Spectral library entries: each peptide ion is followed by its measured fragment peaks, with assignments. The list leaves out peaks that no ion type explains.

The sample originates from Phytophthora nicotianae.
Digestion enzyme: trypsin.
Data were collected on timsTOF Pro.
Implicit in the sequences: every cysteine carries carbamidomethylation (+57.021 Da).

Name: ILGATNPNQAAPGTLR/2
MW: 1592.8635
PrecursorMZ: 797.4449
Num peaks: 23
355.2350 1 b4
438.2720 1 b5-H2O
456.2820 1 b5
543.3290 16 y5
552.3170 1 b6-H2O
553.3040 3 b6-NH3
569.8050 1 y11(2+)
570.3270 6 b6
614.3660 6 y6
813.4600 2 y8
892.4580 2 b9-NH3
909.4840 2 b9
927.5060 2 y9
963.4970 1 b10-NH3
980.5190 3 b10
1024.5590 23 y10
1034.5310 3 b11-NH3
1051.5560 7 b11
1138.6010 7 y11
1239.6500 7 y12
1310.6890 2 y13
1367.7150 10 y14
1593.8760 100 parent
Conf.: 0.99

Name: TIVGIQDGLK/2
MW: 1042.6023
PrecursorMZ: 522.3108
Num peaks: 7
314.2070 1 b3
371.2300 1 b4
432.2480 3 y4
560.3070 7 y5
673.3910 7 y6
730.4130 53 y7
829.4830 100 y8
Conf.: 0.99

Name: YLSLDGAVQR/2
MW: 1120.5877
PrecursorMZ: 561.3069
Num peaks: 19
249.1620 7 a2
277.1550 6 b2
286.1550 2 y2-NH3
364.1910 4 b3
459.2610 2 b4-H2O
473.2810 3 y4
530.3070 20 y5
552.3010 2 parent-H2O(2+)
552.7890 4 parent-NH3(2+)
627.3190 1 y6-H2O
645.3340 33 y6
649.3270 1 b6
702.3460 1 b7-H2O
740.4150 2 y7-H2O
758.4190 19 y7
827.4490 2 y8-H2O
828.4300 6 y8-NH3
845.4530 100 y8
958.5370 12 y9
Conf.: 0.99